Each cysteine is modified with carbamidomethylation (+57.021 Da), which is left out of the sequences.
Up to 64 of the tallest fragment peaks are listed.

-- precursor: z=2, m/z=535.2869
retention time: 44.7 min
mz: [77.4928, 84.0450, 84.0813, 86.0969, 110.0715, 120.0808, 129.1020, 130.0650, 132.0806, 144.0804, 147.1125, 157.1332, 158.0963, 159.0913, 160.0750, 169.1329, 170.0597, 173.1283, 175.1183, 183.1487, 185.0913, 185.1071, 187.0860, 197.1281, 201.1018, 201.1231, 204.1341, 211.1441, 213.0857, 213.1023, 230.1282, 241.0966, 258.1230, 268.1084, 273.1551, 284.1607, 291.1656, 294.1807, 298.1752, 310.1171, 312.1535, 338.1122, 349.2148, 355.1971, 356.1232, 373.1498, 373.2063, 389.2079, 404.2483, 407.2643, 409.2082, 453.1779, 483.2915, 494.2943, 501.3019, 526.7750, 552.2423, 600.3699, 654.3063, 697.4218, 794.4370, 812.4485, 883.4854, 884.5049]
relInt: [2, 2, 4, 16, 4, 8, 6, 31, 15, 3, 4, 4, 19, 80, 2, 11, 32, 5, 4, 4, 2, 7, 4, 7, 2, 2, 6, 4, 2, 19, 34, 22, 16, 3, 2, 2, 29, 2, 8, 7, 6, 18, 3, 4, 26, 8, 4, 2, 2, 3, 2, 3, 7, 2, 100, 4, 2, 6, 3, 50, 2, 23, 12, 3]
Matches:
1. WADPVPISGK | high
Modified residues: none | Bonds covered: 9 of 9 | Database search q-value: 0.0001
Peak identities: 84.0813: immonium K-NH3, 86.0969: immonium L/I, 129.1020: y_1-H2O, 147.1125: y_1, 159.0913: immonium W, 169.1329: internal-PV-CO, 173.1283: internal-IS-CO, 183.1487: internal-PI-CO, 185.0913: internal-DP-CO, 197.1281: internal-PV, 201.1231: internal-IS, 204.1341: y_2, 211.1441: internal-PI, 213.0857: internal-DP, 230.1282: a_2, 258.1230: b_2, 273.1551: y_3-H2O, 291.1656: y_3, 294.1807: internal-PVP, 298.1752: internal-PIS, 312.1535: internal-DPV, 349.2148: y_7²⁺, 355.1971: internal-PISG, 373.1498: b_3, 404.2483: y_4, 407.2643: internal-PVPI, 409.2082: internal-DPVP, 483.2915: y_5-H2O, 494.2943: internal-PVPIS, 501.3019: y_5, 526.7750: precursor-NH3²⁺, 600.3699: y_6, 697.4218: y_7, 794.4370: y_8-H2O, 812.4485: y_8, 883.4854: y_9

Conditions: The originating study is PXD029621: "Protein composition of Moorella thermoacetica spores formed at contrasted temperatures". In terms of species, the sample is from Moorella thermoacetica ATCC 39073. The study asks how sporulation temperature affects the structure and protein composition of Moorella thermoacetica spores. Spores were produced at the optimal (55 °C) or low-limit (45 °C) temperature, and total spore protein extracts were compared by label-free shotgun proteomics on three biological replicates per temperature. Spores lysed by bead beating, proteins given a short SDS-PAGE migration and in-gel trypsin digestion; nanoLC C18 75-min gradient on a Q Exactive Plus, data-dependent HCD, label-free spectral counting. Conditions of this sample: strain: ATCC 39073; material: spores; treatment: sporulation at 55 °C; medium: meat liver agar; extract: total spore protein extract. The sample was digested using trypsin. Spectra were acquired by HCD fragmentation; the instrument was Exactive Plus.